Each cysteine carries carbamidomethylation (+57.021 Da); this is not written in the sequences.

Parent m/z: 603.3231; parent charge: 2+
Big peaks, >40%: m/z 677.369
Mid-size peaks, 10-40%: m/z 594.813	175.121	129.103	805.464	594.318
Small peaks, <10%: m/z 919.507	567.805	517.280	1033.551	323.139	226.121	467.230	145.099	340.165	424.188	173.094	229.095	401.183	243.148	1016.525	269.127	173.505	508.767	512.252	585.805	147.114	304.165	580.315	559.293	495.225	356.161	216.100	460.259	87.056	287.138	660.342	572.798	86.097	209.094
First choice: ATNNKPLYER [99%]
PTMs: none
Monoisotopic mass: 1204.6200 Da
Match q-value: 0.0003
Observed mass: 1204.632 Da
Cleavage: one end was not made by the enzyme
Residues the ladder does not order: none
Interpreted peaks:
y5 677.369
parent-17^2 594.813
y1 175.121
y6 805.464
parent-18^2 594.318
y7 919.507
y9^2 567.805
y8^2 517.280
y8 1033.551
y3 467.230
a2 145.099
b2 173.094
internal NN 229.095
b4 401.183
internal NK 243.148
y8-17 1016.525
b3-18 269.127
y8-17^2 508.767
b5-17 512.252
y2 304.165
y4 580.315
y9-17^2 559.293
internal TN 216.100
y7^2 460.259
Imm-N 87.056
b3 287.138
y5-17 660.342
Imm-L/I 86.097

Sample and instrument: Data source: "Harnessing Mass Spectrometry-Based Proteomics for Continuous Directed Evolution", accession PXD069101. The origin of the sample is Saccharomyces cerevisiae. Recorded for this sample: method: nano C18 LC, Orbitrap Fusion DDA, label-free. The digesting enzyme was trypsin. Fragmentation mode: HCD.